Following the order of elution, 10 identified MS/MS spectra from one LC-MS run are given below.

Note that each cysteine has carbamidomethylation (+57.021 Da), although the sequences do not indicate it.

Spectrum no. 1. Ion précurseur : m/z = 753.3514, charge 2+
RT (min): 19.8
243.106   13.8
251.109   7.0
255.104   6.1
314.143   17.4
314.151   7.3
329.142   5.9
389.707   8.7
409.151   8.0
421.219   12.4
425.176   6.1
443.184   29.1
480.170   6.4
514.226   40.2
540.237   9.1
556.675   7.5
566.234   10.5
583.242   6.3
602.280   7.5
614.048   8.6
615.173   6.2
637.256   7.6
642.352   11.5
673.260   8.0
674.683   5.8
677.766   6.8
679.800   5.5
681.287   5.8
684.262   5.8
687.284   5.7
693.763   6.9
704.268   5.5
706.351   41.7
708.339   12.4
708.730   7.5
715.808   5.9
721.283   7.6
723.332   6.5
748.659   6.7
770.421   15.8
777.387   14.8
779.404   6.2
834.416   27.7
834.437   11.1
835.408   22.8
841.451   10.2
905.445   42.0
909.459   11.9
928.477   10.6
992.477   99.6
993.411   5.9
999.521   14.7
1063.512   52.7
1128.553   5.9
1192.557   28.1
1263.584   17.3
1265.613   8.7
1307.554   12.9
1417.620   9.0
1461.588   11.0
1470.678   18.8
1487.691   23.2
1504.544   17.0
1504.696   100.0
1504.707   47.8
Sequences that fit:
* NQAEASAGAGEVVM[Oxidation]R (99%)
Fragment annotation:
243.106   13.8 b2
251.109   7.0 ?
255.104   6.1 ?
314.143   17.4 b3
314.151   7.3 ?
329.142   5.9 int QAE
389.707   8.7 ?
409.151   8.0 ?
421.219   12.4 y3
425.176   6.1 b4-H2O
443.184   29.1 b4
480.170   6.4 ?
514.226   40.2 b5
540.237   9.1 ?
556.675   7.5 ?
566.234   10.5 ?
583.242   6.3 b6-H2O
602.280   7.5 ?
614.048   8.6 ?
615.173   6.2 ?
637.256   7.6 ?
642.352   11.5 y6-CH4SO
673.260   8.0 ?
674.683   5.8 ?
677.766   6.8 ?
679.800   5.5 ?
681.287   5.8 ?
684.262   5.8 ?
687.284   5.7 ?
693.763   6.9 ?
704.268   5.5 ?
706.351   41.7 y6
708.339   12.4 ?
708.730   7.5 ?
715.808   5.9 ?
721.283   7.6 ?
723.332   6.5 ?
748.659   6.7 ?
770.421   15.8 ?
777.387   14.8 y7
779.404   6.2 ?
834.416   27.7 y8
834.437   11.1 ?
835.408   22.8 ?
841.451   10.2 y9-CH4SO
905.445   42.0 y9
909.459   11.9 ?
928.477   10.6 y10-CH4SO
992.477   99.6 y10
993.411   5.9 ?
999.521   14.7 y11-CH4SO
1063.512   52.7 y11
1128.553   5.9 y12-CH4SO
1192.557   28.1 y12
1263.584   17.3 y13
1265.613   8.7 ?
1307.554   12.9 ?
1417.620   9.0 ?
1461.588   11.0 ?
1470.678   18.8 ?
1487.691   23.2 ?
1504.544   17.0 ?
1504.696   100.0 ?
1504.707   47.8 ?

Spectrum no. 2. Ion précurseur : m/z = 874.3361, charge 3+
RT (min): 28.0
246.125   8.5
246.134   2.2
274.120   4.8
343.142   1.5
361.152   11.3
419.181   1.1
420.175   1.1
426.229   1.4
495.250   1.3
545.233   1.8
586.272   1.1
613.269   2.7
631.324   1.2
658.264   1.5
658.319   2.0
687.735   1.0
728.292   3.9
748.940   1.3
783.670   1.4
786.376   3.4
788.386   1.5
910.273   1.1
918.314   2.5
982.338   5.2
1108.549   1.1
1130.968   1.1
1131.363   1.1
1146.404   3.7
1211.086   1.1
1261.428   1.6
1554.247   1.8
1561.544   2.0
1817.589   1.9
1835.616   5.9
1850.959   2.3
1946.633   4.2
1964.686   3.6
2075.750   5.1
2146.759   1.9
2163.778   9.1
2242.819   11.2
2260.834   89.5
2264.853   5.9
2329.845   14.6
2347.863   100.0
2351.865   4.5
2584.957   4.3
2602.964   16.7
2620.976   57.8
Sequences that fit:
* CISPSLQCNGDQDCEEDGHDER (99%)
Fragment annotation:
246.125   8.5 a2
246.134   2.2 ?
274.120   4.8 b2
343.142   1.5 b3-H2O
361.152   11.3 b3
419.181   1.1 y3
420.175   1.1 ?
426.229   1.4 int PSLQ
495.250   1.3 ?
545.233   1.8 b5
586.272   1.1 ?
613.269   2.7 y5
631.324   1.2 ?
658.264   1.5 ?
658.319   2.0 b6
687.735   1.0 ?
728.292   3.9 y6
748.940   1.3 ?
783.670   1.4 ?
786.376   3.4 b7
788.386   1.5 ?
910.273   1.1 ?
918.314   2.5 y15++
982.338   5.2 y16++
1108.549   1.1 ?
1130.968   1.1 ?
1131.363   1.1 ?
1146.404   3.7 y9
1211.086   1.1 ?
1261.428   1.6 y10
1554.247   1.8 ?
1561.544   2.0 y13
1817.589   1.9 y15-H2O
1835.616   5.9 y15
1850.959   2.3 ?
1946.633   4.2 y16-NH3
1964.686   3.6 ?
2075.750   5.1 ?
2146.759   1.9 y18-NH3
2163.778   9.1 y18
2242.819   11.2 y19-H2O
2260.834   89.5 y19
2264.853   5.9 ?
2329.845   14.6 y20-H2O
2347.863   100.0 y20
2351.865   4.5 ?
2584.957   4.3 ?
2602.964   16.7 ?
2620.976   57.8 precursor

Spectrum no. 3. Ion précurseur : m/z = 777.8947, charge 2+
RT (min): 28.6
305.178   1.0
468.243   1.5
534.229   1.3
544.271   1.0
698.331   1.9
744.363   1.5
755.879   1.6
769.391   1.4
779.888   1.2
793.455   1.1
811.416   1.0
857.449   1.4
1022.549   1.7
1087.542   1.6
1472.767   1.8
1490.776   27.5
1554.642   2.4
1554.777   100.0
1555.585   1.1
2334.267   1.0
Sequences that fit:
* TRM[Oxidation]EPIITEYSAK (90%)
Fragment annotation:
305.178   1.0 y3
468.243   1.5 y4
534.229   1.3 b4
544.271   1.0 b9++
698.331   1.9 y6
744.363   1.5 b6
755.879   1.6 ?
769.391   1.4 precursor-NH3++
779.888   1.2 ?
793.455   1.1 b7-CH4SO
811.416   1.0 y7
857.449   1.4 b7
1022.549   1.7 ?
1087.542   1.6 b9
1472.767   1.8 ?
1490.776   27.5 ?
1554.642   2.4 ?
1554.777   100.0 precursor
1555.585   1.1 ?
2334.267   1.0 ?

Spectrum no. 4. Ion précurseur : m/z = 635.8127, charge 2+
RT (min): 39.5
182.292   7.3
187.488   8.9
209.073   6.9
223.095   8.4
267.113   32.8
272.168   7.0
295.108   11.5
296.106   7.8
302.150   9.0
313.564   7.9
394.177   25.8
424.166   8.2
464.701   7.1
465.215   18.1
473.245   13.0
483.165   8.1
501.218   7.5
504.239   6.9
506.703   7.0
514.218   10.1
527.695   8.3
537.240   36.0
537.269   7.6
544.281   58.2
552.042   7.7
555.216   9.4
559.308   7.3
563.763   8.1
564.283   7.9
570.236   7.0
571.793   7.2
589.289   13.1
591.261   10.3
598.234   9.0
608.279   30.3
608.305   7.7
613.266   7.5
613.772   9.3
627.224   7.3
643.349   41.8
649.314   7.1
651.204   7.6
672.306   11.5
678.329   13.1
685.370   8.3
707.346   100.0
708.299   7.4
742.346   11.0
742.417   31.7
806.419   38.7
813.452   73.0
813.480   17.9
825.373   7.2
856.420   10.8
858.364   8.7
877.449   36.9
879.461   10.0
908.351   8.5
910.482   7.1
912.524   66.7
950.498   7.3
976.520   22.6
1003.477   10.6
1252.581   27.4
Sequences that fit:
* MYVAVVAGTGM[Oxidation]R (99%)
Fragment annotation:
182.292   7.3 ?
187.488   8.9 ?
209.073   6.9 ?
223.095   8.4 ?
267.113   32.8 a2
272.168   7.0 ?
295.108   11.5 b2
296.106   7.8 ?
302.150   9.0 ?
313.564   7.9 ?
394.177   25.8 b3
424.166   8.2 ?
464.701   7.1 ?
465.215   18.1 b4
473.245   13.0 y5-CH4SO
483.165   8.1 ?
501.218   7.5 ?
504.239   6.9 ?
506.703   7.0 ?
514.218   10.1 ?
527.695   8.3 ?
537.240   36.0 y5
537.269   7.6 ?
544.281   58.2 y6-CH4SO
552.042   7.7 ?
555.216   9.4 ?
559.308   7.3 ?
563.763   8.1 ?
564.283   7.9 b5
570.236   7.0 ?
571.793   7.2 ?
589.289   13.1 ?
591.261   10.3 ?
598.234   9.0 ?
608.279   30.3 y6
608.305   7.7 ?
613.266   7.5 ?
613.772   9.3 ?
627.224   7.3 ?
643.349   41.8 y7-CH4SO
649.314   7.1 ?
651.204   7.6 ?
672.306   11.5 ?
678.329   13.1 ?
685.370   8.3 ?
707.346   100.0 y7
708.299   7.4 ?
742.346   11.0 ?
742.417   31.7 y8-CH4SO
806.419   38.7 y8
813.452   73.0 y9-CH4SO
813.480   17.9 ?
825.373   7.2 ?
856.420   10.8 ?
858.364   8.7 ?
877.449   36.9 y9
879.461   10.0 ?
908.351   8.5 ?
910.482   7.1 ?
912.524   66.7 y10-CH4SO
950.498   7.3 ?
976.520   22.6 y10
1003.477   10.6 ?
1252.581   27.4 ?

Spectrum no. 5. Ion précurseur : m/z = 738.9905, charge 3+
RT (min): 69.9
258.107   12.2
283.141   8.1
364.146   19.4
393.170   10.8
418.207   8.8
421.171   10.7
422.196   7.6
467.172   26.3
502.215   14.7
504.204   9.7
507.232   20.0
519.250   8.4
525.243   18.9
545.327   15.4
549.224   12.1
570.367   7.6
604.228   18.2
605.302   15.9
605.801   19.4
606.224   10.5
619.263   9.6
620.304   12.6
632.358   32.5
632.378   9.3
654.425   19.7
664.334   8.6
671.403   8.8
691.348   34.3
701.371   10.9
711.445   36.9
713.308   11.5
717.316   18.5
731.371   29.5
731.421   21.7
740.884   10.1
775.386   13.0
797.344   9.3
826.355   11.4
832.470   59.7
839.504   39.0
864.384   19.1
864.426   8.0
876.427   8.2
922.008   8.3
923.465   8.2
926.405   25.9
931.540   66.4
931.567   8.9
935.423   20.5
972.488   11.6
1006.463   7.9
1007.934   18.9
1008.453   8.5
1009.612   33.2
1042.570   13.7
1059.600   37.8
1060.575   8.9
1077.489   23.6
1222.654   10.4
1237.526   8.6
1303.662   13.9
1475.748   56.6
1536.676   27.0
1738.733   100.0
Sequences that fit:
* AEYISDGELCAAAFLHCCK (99%)
Fragment annotation:
258.107   12.2 ?
283.141   8.1 ?
364.146   19.4 b3
393.170   10.8 ?
418.207   8.8 ?
421.171   10.7 ?
422.196   7.6 ?
467.172   26.3 y3
502.215   14.7 ?
504.204   9.7 ?
507.232   20.0 ?
519.250   8.4 ?
525.243   18.9 ?
545.327   15.4 ?
549.224   12.1 ?
570.367   7.6 ?
604.228   18.2 y4
605.302   15.9 ?
605.801   19.4 ?
606.224   10.5 ?
619.263   9.6 y10++
620.304   12.6 ?
632.358   32.5 ?
632.378   9.3 ?
654.425   19.7 ?
664.334   8.6 ?
671.403   8.8 ?
691.348   34.3 ?
701.371   10.9 ?
711.445   36.9 ?
713.308   11.5 ?
717.316   18.5 y5
731.371   29.5 ?
731.421   21.7 ?
740.884   10.1 ?
775.386   13.0 ?
797.344   9.3 ?
826.355   11.4 y14++
832.470   59.7 ?
839.504   39.0 ?
864.384   19.1 y6
864.426   8.0 ?
876.427   8.2 ?
922.008   8.3 ?
923.465   8.2 ?
926.405   25.9 y16++
931.540   66.4 ?
931.567   8.9 ?
935.423   20.5 y7
972.488   11.6 ?
1006.463   7.9 y8
1007.934   18.9 y17++
1008.453   8.5 ?
1009.612   33.2 ?
1042.570   13.7 ?
1059.600   37.8 ?
1060.575   8.9 ?
1077.489   23.6 y9
1222.654   10.4 ?
1237.526   8.6 y10
1303.662   13.9 ?
1475.748   56.6 ?
1536.676   27.0 y13
1738.733   100.0 y15

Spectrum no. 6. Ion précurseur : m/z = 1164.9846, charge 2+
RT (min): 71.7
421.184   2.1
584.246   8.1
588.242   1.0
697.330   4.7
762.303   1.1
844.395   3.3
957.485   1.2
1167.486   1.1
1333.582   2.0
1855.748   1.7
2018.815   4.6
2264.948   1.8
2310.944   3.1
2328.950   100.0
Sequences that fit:
* YFYNSSSM[Oxidation]SCELFIYGGCK (99%)
Fragment annotation:
421.184   2.1 y4
584.246   8.1 y5
588.242   1.0 b4
697.330   4.7 y6
762.303   1.1 b6
844.395   3.3 y7
957.485   1.2 y8
1167.486   1.1 ?
1333.582   2.0 y11
1855.748   1.7 y16
2018.815   4.6 y17
2264.948   1.8 ?
2310.944   3.1 ?
2328.950   100.0 precursor

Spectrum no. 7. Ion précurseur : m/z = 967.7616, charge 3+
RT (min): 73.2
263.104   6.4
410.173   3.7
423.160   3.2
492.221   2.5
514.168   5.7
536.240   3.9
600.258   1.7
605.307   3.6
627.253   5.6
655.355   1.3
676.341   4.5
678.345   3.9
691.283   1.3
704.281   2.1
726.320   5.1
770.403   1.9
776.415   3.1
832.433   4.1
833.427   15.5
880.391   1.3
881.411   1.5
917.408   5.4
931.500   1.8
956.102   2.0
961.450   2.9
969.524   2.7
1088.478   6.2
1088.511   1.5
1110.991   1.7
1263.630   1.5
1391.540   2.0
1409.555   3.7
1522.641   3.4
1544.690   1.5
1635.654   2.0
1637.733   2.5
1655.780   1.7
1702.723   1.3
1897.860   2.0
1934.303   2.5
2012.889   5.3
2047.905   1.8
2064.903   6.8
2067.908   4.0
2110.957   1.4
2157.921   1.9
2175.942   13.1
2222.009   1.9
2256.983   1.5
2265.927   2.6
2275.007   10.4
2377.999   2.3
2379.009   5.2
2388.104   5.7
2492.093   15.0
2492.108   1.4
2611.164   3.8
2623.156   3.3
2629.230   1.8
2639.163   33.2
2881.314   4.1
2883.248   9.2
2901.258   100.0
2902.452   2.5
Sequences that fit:
* [Gln->pyro-Glu]-QGANCLVYDNENHHTTFSGHLLFPM[Oxidation] (90%)
Fragment annotation:
263.104   6.4 y2
410.173   3.7 y3
423.160   3.2 ?
492.221   2.5 ?
514.168   5.7 b5
536.240   3.9 ?
600.258   1.7 ?
605.307   3.6 ?
627.253   5.6 b6
655.355   1.3 ?
676.341   4.5 ?
678.345   3.9 ?
691.283   1.3 ?
704.281   2.1 ?
726.320   5.1 b7
770.403   1.9 ?
776.415   3.1 ?
832.433   4.1 ?
833.427   15.5 ?
880.391   1.3 ?
881.411   1.5 ?
917.408   5.4 ?
931.500   1.8 ?
956.102   2.0 ?
961.450   2.9 ?
969.524   2.7 ?
1088.478   6.2 y18++
1088.511   1.5 ?
1110.991   1.7 ?
1263.630   1.5 ?
1391.540   2.0 ?
1409.555   3.7 ?
1522.641   3.4 ?
1544.690   1.5 ?
1635.654   2.0 b14
1637.733   2.5 y14-NH3
1655.780   1.7 ?
1702.723   1.3 ?
1897.860   2.0 y16
1934.303   2.5 ?
2012.889   5.3 y17
2047.905   1.8 ?
2064.903   6.8 ?
2067.908   4.0 ?
2110.957   1.4 ?
2157.921   1.9 y18-H2O
2175.942   13.1 y18
2222.009   1.9 ?
2256.983   1.5 y19-H2O
2265.927   2.6 b20
2275.007   10.4 y19
2377.999   2.3 ?
2379.009   5.2 b21
2388.104   5.7 y20
2492.093   15.0 ?
2492.108   1.4 b22
2611.164   3.8 a23
2623.156   3.3 ?
2629.230   1.8 ?
2639.163   33.2 b23
2881.314   4.1 ?
2883.248   9.2 ?
2901.258   100.0 precursor
2902.452   2.5 ?

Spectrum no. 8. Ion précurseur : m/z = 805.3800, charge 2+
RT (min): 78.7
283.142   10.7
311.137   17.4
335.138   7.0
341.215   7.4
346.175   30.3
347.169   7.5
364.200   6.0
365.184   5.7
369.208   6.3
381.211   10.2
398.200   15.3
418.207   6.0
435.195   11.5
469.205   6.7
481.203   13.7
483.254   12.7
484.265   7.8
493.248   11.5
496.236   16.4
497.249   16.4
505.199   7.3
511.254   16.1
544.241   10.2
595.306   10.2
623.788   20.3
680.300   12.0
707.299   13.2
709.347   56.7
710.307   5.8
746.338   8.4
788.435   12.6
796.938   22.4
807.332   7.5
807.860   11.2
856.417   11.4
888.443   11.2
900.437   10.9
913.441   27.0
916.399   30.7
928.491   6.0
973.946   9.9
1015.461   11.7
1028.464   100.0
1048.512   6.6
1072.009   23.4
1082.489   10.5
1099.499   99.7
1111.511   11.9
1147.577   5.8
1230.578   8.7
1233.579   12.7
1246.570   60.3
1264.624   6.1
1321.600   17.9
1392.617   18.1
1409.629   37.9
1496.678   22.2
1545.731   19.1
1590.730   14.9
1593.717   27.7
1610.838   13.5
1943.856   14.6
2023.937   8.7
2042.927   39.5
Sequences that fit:
* LSYFADGFNVDFSK (99%)
Fragment annotation:
283.142   10.7 int YF-CO
311.137   17.4 int YF
335.138   7.0 ?
341.215   7.4 ?
346.175   30.3 b3-H2O
347.169   7.5 ?
364.200   6.0 ?
365.184   5.7 ?
369.208   6.3 ?
381.211   10.2 y3
398.200   15.3 ?
418.207   6.0 int GFNV
435.195   11.5 ?
469.205   6.7 int SYFA
481.203   13.7 ?
483.254   12.7 ?
484.265   7.8 ?
493.248   11.5 b4-H2O
496.236   16.4 y4
497.249   16.4 ?
505.199   7.3 ?
511.254   16.1 b4
544.241   10.2 ?
595.306   10.2 y5
623.788   20.3 y11++
680.300   12.0 ?
707.299   13.2 ?
709.347   56.7 y6
710.307   5.8 ?
746.338   8.4 ?
788.435   12.6 ?
796.938   22.4 ?
807.332   7.5 ?
807.860   11.2 ?
856.417   11.4 y7
888.443   11.2 ?
900.437   10.9 ?
913.441   27.0 y8
916.399   30.7 ?
928.491   6.0 ?
973.946   9.9 ?
1015.461   11.7 b9
1028.464   100.0 y9
1048.512   6.6 ?
1072.009   23.4 ?
1082.489   10.5 y10-NH3
1099.499   99.7 y10
1111.511   11.9 ?
1147.577   5.8 ?
1230.578   8.7 ?
1233.579   12.7 ?
1246.570   60.3 y11
1264.624   6.1 ?
1321.600   17.9 ?
1392.617   18.1 y12-NH3
1409.629   37.9 y12
1496.678   22.2 y13
1545.731   19.1 ?
1590.730   14.9 ?
1593.717   27.7 ?
1610.838   13.5 ?
1943.856   14.6 ?
2023.937   8.7 ?
2042.927   39.5 ?

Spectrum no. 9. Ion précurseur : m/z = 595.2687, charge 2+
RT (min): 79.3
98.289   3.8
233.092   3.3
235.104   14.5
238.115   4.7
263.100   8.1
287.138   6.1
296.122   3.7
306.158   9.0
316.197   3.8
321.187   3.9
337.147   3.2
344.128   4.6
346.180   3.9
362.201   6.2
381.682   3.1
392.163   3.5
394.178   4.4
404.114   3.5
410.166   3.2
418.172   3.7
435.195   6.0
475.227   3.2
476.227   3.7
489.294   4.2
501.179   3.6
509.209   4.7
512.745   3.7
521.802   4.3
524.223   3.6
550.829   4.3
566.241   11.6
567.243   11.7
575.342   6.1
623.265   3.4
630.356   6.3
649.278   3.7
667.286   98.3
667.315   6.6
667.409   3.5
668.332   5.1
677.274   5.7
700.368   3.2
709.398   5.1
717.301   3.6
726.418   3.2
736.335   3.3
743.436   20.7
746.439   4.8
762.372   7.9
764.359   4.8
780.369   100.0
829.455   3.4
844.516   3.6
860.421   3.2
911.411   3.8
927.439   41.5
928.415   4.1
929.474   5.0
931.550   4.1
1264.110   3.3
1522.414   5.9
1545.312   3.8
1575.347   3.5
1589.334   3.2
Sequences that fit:
* DFFLTMEMR (99%)
Fragment annotation:
98.289   3.8 ?
233.092   3.3 int TM
235.104   14.5 a2
238.115   4.7 ?
263.100   8.1 b2
287.138   6.1 ?
296.122   3.7 ?
306.158   9.0 y2
316.197   3.8 ?
321.187   3.9 ?
337.147   3.2 ?
344.128   4.6 ?
346.180   3.9 ?
362.201   6.2 ?
381.682   3.1 y6-H2O++
392.163   3.5 b3-H2O
394.178   4.4 ?
404.114   3.5 ?
410.166   3.2 b3
418.172   3.7 y3-NH3
435.195   6.0 y3
475.227   3.2 ?
476.227   3.7 ?
489.294   4.2 ?
501.179   3.6 ?
509.209   4.7 ?
512.745   3.7 ?
521.802   4.3 ?
524.223   3.6 ?
550.829   4.3 ?
566.241   11.6 y4
567.243   11.7 ?
575.342   6.1 ?
623.265   3.4 ?
630.356   6.3 ?
649.278   3.7 y5-H2O
667.286   98.3 y5
667.315   6.6 ?
667.409   3.5 ?
668.332   5.1 ?
677.274   5.7 ?
700.368   3.2 ?
709.398   5.1 ?
717.301   3.6 ?
726.418   3.2 ?
736.335   3.3 ?
743.436   20.7 ?
746.439   4.8 ?
762.372   7.9 y6-H2O
764.359   4.8 ?
780.369   100.0 y6
829.455   3.4 ?
844.516   3.6 ?
860.421   3.2 ?
911.411   3.8 ?
927.439   41.5 y7
928.415   4.1 ?
929.474   5.0 ?
931.550   4.1 ?
1264.110   3.3 ?
1522.414   5.9 ?
1545.312   3.8 ?
1575.347   3.5 ?
1589.334   3.2 ?

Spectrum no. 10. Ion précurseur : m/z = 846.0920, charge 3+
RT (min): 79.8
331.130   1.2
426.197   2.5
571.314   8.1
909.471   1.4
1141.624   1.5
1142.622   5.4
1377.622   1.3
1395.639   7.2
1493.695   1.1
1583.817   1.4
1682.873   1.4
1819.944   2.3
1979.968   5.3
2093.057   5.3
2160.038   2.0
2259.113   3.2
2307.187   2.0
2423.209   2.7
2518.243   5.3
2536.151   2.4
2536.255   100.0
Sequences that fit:
* DNTLICHVTGFHPPDITIQVMK (90%)
Fragment annotation:
331.130   1.2 ?
426.197   2.5 b4-H2O
571.314   8.1 y10++
909.471   1.4 ?
1141.624   1.5 y10
1142.622   5.4 ?
1377.622   1.3 b12-H2O
1395.639   7.2 b12
1493.695   1.1 ?
1583.817   1.4 y14
1682.873   1.4 y15
1819.944   2.3 y16
1979.968   5.3 y17
2093.057   5.3 y18
2160.038   2.0 b19
2259.113   3.2 b20
2307.187   2.0 y20
2423.209   2.7 ?
2518.243   5.3 ?
2536.151   2.4 ?
2536.255   100.0 precursor

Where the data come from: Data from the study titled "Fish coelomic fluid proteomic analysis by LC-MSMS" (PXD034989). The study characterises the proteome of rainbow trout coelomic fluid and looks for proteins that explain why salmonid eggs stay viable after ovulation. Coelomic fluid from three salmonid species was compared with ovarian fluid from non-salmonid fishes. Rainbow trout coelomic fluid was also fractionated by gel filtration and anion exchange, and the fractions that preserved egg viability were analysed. The proteins were cleaved with trypsin. Acquisition was done on timsTOF Pro.